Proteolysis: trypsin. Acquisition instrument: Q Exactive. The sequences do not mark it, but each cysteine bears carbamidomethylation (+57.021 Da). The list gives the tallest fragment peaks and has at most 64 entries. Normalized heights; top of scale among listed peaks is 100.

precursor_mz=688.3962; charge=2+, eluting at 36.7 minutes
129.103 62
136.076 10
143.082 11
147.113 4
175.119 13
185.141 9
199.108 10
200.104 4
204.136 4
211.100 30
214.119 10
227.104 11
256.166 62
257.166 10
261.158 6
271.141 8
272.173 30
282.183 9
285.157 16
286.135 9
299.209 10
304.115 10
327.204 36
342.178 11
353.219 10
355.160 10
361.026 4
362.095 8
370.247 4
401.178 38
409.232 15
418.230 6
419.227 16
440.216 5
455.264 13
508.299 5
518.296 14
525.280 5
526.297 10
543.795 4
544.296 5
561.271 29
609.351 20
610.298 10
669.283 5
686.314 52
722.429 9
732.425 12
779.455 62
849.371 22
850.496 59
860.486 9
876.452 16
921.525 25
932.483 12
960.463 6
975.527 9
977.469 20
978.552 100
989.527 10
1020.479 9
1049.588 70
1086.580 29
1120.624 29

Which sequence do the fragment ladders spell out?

Precursor at m/z 688.3962 and 2+, hence neutral mass 1374.778 Da.

y ladder from the C-terminus, baseline water + proton = 19.018:
y1 175.119: +156.101 = R
y2 272.173: +97.054 = P
y3 409.232: +137.059 = H
y4 508.299: +99.067 = V
y5 609.351: +101.052 = T
y6 722.429: +113.078 = L/I
y7 779.455: +57.026 = G
y8 850.496: +71.041 = A
y9 921.525: +71.029 = A
y10 978.552: +57.027 = G
y11 1049.588: +71.036 = A
y12 1120.624: +71.036 = A
Last y ion to whole peptide (MH+): 255.16 = possibly R + V (order not shown)

Starting from a proton (1.007), the b series reads from the N-terminus:
b2 143.082: +142.075 = tentatively A + A
b3 256.166: +113.084 = L/I
b4 327.204: +71.038 = A
b(n) 455.264: +128.060 = possibly Q, or A + G (order not shown)
b(n) 526.297: +71.033 = A

The steps fix {142.075}LAAGAAGLTVHPR, where a mass stands for residues that they leave open. I and L are not distinguished.

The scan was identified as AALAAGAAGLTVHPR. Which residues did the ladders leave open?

142.075 Da is AA, whose residues add up to 142.074.
The whole peptide comes to 1374.773 Da, against 1374.778 measured.

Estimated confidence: high
Interpreted peaks:
m/z 143.08: b2
m/z 175.12: y1
m/z 200.10: internal AAG
m/z 256.17: b3
m/z 271.14: internal AAGA
m/z 272.17: y2
m/z 299.21: a4
m/z 327.20: b4
m/z 409.23: y3
m/z 455.26: b6
m/z 508.30: y4
m/z 526.30: b7
m/z 609.35: y5
m/z 722.43: y6
m/z 779.46: y7
m/z 850.50: y8
m/z 921.53: y9
m/z 978.55: y10
m/z 1049.59: y11
m/z 1120.62: y12